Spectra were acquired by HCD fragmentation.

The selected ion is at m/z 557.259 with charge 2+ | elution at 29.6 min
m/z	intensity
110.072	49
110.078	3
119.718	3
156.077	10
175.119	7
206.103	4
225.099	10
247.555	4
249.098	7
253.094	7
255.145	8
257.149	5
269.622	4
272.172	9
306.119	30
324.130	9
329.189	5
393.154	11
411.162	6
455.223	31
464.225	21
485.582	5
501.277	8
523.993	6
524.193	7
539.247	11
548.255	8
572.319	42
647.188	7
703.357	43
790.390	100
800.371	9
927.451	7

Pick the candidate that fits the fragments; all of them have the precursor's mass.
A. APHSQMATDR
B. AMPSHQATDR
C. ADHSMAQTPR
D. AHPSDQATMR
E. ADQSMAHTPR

The answer is C.

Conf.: 99%
Matched peaks:
110.072 immonium H
175.119 y1
225.099 int. HS
253.094 int. DH
255.145 y2-17
272.172 y2
306.119 b3-18
324.130 b3
393.154 b4-18
411.162 b4
455.223 y8-18^2
464.225 y8^2
501.277 y4
524.193 b5-18
548.255 precursor-18^2
572.319 y5
703.357 y6
790.390 y7
927.451 y8